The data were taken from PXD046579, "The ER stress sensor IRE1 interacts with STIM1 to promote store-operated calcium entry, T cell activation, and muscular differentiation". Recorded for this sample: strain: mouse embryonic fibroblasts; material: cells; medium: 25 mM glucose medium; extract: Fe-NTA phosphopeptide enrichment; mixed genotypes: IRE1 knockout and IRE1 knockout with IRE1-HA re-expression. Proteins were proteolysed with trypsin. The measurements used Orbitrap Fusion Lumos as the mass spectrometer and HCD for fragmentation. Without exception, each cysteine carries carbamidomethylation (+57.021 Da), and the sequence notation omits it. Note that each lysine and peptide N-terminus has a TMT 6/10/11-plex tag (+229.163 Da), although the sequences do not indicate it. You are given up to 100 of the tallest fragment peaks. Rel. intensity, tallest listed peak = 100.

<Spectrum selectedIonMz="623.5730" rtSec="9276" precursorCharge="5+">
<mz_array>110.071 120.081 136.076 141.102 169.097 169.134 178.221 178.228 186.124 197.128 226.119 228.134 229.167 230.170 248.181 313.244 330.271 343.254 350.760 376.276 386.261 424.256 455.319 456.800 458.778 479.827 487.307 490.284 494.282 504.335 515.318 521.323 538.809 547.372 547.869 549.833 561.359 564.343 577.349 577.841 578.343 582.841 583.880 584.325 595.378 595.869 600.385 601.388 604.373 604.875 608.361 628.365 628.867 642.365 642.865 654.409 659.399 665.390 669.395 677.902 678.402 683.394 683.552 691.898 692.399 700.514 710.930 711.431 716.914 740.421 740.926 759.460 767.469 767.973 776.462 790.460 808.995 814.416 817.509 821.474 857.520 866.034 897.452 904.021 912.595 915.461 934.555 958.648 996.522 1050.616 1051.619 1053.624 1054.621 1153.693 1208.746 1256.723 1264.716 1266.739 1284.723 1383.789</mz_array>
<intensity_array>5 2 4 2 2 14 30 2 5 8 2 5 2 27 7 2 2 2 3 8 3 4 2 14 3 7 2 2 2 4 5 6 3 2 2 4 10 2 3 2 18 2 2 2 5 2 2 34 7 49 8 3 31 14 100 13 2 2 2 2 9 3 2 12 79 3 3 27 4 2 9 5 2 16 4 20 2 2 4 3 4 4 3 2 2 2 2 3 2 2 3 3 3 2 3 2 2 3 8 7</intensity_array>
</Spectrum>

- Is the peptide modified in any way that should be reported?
  No, nothing to report.

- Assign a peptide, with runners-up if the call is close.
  {"LKPDEGGEVPVLNVSYKPQK": 0.99}

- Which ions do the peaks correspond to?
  [(136.076, "immonium Y"), (169.134, "internal VP-28"), (197.128, "internal VP"), (226.119, "internal PQ"), (228.134, "internal LN"), (230.170, "whole tag"), (343.254, "b1"), (350.760, "b2^2+"), (376.276, "y1"), (424.256, "internal PVLN"), (455.319, "internal KP"), (456.800, "b4^2+"), (479.827, "y4^2+"), (487.307, "y2-17"), (504.335, "y2"), (521.323, "b5^2+"), (549.833, "b6^2+"), (561.359, "y5^2+"), (578.343, "b7^2+"), (595.869, "y6-18^2+"), (601.388, "y3"), (604.875, "y6^2+"), (608.361, "internal SYK"), (642.865, "b8^2+"), (654.409, "y7^2+"), (683.394, "b9-18^2+"), (692.399, "b9^2+"), (700.514, "b2"), (711.431, "y8^2+"), (740.926, "b10^2+"), (759.460, "y9-17^2+"), (767.973, "y9^2+"), (790.460, "b11^2+"), (808.995, "y10-17^2+"), (817.509, "y10^2+"), (857.520, "y11-17^2+"), (866.034, "y11^2+"), (904.021, "b13^2+"), (912.595, "b4"), (958.648, "y4"), (1208.746, "y6"), (1256.723, "a8"), (1284.723, "b8"), (1383.789, "b9")]

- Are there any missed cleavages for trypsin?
  No site was missed.

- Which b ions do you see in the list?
  b1, b2, b4, b5, b6, b7, b8, b9, b10, b11 and b13.

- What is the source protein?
  ATP-binding cassette sub-family E member 1 (Abce1, P61222), residues 396 to 415.

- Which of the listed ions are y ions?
  y1, y2, y3, y4, y5, y6, y7, y8, y9, y10 and y11.